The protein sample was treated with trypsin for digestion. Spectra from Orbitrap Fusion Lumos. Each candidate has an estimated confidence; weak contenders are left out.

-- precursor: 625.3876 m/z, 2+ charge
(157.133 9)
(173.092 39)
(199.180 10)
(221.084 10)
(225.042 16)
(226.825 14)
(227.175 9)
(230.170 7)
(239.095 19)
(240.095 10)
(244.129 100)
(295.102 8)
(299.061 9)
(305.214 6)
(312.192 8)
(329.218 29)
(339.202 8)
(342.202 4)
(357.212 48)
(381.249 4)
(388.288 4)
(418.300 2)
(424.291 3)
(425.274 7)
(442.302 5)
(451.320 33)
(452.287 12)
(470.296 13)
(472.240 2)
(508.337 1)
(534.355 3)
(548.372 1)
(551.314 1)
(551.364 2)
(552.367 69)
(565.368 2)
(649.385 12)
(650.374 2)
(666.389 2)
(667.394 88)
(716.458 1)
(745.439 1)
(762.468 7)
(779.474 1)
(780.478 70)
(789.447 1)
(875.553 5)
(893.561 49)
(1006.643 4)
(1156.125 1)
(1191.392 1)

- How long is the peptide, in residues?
  9 amino acid residues.

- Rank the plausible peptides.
  TAAILLDTK(tmtpro)
ID confidence: near certain
Not ruled out: none found

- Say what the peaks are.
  {"451.320": "y1", "552.367": "y2", "667.394": "y3", "780.478": "y4", "893.561": "y5", "1006.643": "y6", "173.092": "b2", "244.129": "b3", "357.212": "b4", "470.296": "b5", "534.355": "y2-H2O", "649.385": "y3-H2O", "762.468": "y4-H2O", "875.553": "y5-H2O", "339.202": "b4-H2O", "452.287": "b5-H2O", "565.368": "b6-H2O", "329.218": "a4", "442.302": "a5", "199.180": "int. IL-CO", "227.175": "int. IL", "342.202": "int. LLD", "305.214": "intact tag"}